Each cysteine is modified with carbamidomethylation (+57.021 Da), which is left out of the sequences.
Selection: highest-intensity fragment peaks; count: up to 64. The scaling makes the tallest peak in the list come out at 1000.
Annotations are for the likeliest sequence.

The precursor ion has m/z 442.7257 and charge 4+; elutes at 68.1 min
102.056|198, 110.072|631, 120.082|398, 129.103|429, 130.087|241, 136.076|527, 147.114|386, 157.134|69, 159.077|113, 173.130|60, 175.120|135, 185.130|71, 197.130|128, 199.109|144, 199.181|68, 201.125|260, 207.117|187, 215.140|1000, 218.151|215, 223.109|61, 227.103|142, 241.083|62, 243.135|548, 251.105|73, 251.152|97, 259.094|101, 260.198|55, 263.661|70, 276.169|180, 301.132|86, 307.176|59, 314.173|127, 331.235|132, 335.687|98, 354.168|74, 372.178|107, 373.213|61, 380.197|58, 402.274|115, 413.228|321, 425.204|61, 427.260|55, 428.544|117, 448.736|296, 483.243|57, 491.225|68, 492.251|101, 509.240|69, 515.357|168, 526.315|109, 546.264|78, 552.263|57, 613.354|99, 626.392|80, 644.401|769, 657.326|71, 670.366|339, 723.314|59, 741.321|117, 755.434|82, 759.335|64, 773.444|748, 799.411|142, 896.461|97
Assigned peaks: 175.120: y1 +R, 276.169: y2 +T, 413.228: y3 +H, 207.117: y3++, 526.315: y4 +L, 263.661: y4++, 307.176: y5++ +S, 670.366: y6 +G, 335.687: y6++, 799.411: y7 +E, 896.461: y8 +P, 448.736: y8++, 492.251: y9++ +S, 428.544: y11+++ +HY, 552.263: y14+++ +EEL, 243.135: b2 +LE, 372.178: b3 +E, 483.243: y9-H2O++, 354.168: b3-H2O, 215.140: a2, 173.130: int. SL-CO, 199.109: int. PE-CO, 201.125: int. SL, 223.109: int. YS-CO, 227.103: int. PE, 241.083: int. EE-H2O, 251.105: int. YS, 251.152: int. LH, 259.094: int. EE, 301.132: int. HY, 380.197: int. ELH, 509.240: int. EELH, 102.056: immonium E, 110.072: immonium H, 136.076: immonium Y
Suggested sequence: LEELHYSPEGSLHTR (very strong)
Chemical formula: C77H118N22O26
Calculated monoisotopic mass: 1766.8588 Da
Explained intensity: 57%
Organism: Homo sapiens
Observed mass: 1766.874 Da

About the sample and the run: Material from Homo sapiens was analysed. Sample details: method: Q Exactive, LC-MS/MS. The spectra were recorded with HCD fragmentation.